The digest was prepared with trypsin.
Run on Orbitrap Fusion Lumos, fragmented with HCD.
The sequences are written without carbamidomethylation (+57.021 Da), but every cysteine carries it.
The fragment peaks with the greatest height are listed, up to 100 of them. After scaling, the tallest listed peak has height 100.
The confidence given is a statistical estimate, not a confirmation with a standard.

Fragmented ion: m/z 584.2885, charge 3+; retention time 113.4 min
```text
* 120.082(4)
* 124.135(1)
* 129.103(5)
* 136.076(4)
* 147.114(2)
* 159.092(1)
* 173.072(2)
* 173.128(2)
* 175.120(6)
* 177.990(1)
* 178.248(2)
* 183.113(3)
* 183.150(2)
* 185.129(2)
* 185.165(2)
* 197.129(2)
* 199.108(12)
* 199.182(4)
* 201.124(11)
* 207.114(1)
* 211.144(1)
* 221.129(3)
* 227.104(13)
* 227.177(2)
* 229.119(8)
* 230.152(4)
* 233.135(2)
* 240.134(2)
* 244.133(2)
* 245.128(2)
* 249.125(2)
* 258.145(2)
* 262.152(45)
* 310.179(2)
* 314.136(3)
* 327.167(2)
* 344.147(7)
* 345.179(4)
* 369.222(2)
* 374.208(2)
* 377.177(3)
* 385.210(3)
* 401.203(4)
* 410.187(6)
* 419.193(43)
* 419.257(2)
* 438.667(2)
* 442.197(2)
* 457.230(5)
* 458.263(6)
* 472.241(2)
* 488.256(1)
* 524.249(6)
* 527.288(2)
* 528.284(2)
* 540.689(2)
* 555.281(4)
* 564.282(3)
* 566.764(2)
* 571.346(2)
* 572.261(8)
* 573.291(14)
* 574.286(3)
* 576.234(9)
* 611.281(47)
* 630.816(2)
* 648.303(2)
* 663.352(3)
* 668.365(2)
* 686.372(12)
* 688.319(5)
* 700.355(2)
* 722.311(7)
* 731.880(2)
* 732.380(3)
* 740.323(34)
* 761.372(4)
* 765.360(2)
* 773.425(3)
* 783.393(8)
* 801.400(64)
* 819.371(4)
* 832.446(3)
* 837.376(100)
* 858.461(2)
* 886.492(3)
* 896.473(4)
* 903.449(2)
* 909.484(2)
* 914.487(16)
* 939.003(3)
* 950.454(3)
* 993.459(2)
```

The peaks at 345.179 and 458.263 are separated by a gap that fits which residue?
The separation is 113.084, consistent with leucine or isoleucine (L/I) at residue mass 113.084.

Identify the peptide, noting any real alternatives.
TKDLDLDIPESFDSR
Probability correct: 0.99

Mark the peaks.
m/z 120.082: immonium F
m/z 175.120: y1
m/z 183.150: IP-CO internal
m/z 199.108: PE-CO internal
m/z 201.124: DL-CO internal
m/z 211.144: IP internal
m/z 227.104: PE internal
m/z 229.119: DL internal
m/z 230.152: b2
m/z 244.133: KD internal
m/z 245.128: y2-NH3
m/z 262.152: y2
m/z 314.136: PES internal
m/z 327.167: b3-H2O
m/z 344.147: DLD internal
m/z 345.179: b3
m/z 377.177: y3
m/z 401.203: b7++
m/z 410.187: y7-H2O++
m/z 419.193: y7++
m/z 457.230: DLDL internal
m/z 458.263: b4
m/z 472.241: KDLD internal
m/z 524.249: y4
m/z 555.281: b5-H2O
m/z 573.291: b5
m/z 576.234: PESFD internal
m/z 611.281: y5
m/z 668.365: b6-H2O
m/z 686.372: b6
m/z 722.311: y6-H2O
m/z 740.323: y6
m/z 783.393: b7-H2O
m/z 801.400: b7
m/z 819.371: y7-H2O
m/z 837.376: y7
m/z 886.492: a8
m/z 896.473: b8-H2O
m/z 914.487: b8
m/z 950.454: y8